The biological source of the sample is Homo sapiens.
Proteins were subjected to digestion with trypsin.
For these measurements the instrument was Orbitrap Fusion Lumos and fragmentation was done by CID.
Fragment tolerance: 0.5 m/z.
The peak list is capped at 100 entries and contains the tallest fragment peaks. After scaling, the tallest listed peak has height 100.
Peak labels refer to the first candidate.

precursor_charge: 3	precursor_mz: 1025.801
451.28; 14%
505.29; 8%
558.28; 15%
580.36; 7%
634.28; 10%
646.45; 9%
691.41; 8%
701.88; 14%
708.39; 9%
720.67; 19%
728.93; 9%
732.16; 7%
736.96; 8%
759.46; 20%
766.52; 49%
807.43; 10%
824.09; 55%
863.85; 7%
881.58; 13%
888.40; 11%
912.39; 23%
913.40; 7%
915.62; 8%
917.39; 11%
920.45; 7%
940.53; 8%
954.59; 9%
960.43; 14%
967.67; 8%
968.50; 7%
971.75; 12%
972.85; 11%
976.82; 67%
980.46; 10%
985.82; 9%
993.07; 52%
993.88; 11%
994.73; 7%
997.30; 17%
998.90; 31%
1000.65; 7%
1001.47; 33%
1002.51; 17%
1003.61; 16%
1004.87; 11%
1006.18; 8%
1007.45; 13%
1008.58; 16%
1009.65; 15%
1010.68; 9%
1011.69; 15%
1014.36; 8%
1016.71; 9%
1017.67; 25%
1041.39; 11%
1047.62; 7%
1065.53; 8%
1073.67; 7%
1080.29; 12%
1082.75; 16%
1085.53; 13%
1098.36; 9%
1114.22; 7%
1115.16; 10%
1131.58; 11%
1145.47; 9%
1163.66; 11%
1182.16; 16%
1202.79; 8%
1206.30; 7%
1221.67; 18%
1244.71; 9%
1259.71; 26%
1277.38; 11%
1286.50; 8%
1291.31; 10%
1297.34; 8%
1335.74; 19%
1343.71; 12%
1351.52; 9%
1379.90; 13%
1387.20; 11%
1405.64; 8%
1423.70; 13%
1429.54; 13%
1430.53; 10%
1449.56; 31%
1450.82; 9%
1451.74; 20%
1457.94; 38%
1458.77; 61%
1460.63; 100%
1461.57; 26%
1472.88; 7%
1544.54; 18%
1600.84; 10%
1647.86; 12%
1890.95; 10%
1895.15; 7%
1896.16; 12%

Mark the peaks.
558.28,y5
917.39,y8 +MVE
1202.79,y10 +RE
701.88,y12^2 +SL
766.52,y13^2 +E
824.09,y14^2 +D
881.58,y15^2 +D
1890.95,y16 +E
1082.75,y19^2 +EGS
1221.67,y21^2 +C[+45.9877]E
1335.74,y23^2 +VE
505.29,b2 +[+304.2071]-TV
634.28,b3 +E
912.39,b5 +C[+45.9877]E
1041.39,b6 +E
1098.36,b7 +G
1429.54,b10 +SED
1544.54,b11 +D
1145.47,b17^2
1259.71,b19^2 +VE
1351.52,b21^2 +LA
1387.20,b22^2 +A
1073.67,y19-H2O^2
1286.50,y22^2 or a9
913.40,b5+i
1430.53,b10+i

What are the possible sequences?
[+304.2071]-TVEC[+45.9877]EEGSEDDESLREMVELAAQR, 99%

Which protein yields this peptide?
Cleavage and polyadenylation specificity factor subunit 3 (CPSF3, Q9UKF6), residues 652 to 675.

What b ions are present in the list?
b2, b3, b5, b6, b7, b10, b11, b17, b19, b21 and b22.